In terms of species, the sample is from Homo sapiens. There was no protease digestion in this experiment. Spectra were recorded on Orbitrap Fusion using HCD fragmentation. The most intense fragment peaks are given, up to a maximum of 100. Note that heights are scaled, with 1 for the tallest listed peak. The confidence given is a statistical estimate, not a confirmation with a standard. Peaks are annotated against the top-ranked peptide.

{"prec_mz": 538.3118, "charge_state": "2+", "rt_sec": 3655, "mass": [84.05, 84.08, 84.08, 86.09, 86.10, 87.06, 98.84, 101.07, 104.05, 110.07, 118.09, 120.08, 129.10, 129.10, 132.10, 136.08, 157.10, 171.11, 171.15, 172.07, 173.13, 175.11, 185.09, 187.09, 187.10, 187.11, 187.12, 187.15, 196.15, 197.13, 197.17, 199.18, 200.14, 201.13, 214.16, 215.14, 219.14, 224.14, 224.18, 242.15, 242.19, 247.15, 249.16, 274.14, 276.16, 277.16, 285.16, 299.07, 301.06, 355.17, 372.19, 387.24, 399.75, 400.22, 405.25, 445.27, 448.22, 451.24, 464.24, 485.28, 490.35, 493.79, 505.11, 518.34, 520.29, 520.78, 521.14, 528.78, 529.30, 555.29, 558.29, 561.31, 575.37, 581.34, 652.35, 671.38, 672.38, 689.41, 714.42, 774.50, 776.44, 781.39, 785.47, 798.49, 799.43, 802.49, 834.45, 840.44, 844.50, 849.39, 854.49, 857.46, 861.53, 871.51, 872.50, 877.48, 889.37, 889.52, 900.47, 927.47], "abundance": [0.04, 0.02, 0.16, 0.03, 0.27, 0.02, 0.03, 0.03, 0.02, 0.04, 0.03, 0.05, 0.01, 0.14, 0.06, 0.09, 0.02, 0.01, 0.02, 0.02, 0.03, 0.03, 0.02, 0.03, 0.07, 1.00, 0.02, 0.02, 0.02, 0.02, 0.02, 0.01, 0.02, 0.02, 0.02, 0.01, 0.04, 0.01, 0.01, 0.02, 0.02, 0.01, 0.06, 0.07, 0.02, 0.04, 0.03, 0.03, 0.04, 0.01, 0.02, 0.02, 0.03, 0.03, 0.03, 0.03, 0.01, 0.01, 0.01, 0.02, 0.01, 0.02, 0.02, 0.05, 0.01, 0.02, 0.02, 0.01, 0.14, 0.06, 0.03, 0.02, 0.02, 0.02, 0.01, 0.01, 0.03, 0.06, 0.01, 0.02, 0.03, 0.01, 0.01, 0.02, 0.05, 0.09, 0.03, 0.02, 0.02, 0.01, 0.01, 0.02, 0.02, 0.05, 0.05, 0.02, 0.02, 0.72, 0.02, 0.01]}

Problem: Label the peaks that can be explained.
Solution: y2 at 187.11; y3 at 274.14; y6 at 558.29; y7 at 671.38; y8 at 834.45; b2 at 242.19; b3 at 405.25; b4 at 518.34; b5 at 575.37; b6 at 689.41; b7 at 802.49; b8 at 889.52; b8²⁺ at 445.27; b9²⁺ at 493.79; b2-H2O at 224.18; b3-H2O at 387.24; b6-NH3 at 672.38; b7-NH3 at 785.47; b8-H2O at 871.51; b8-NH3 at 872.50; b9-NH3²⁺ at 485.28; a4 at 490.35; a7 at 774.50; a8 at 861.53; internal-SP-CO at 157.10; internal-IG at 171.11; internal-GN at 172.07; internal-LS-CO at 173.13; internal-SP at 185.09; internal-LS at 201.13; internal-LY-CO at 249.16; internal-LY at 277.16; internal-IGN at 285.16; internal-GNLS at 372.19; internal-YIGN at 448.22; immonium K-NH3 at 84.08; immonium L/I at 86.10; immonium N at 87.06; immonium Y at 136.08

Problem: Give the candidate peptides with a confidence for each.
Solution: KLYIGNLSPA
Estimated confidence: 99%

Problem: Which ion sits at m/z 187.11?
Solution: m/z 187.11 is y2: the last 2 residues (PA), charge 1+.

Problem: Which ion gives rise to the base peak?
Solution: The peak at m/z 187.11 is the ion y2, which here means the last 2 residues (PA), charge 1+.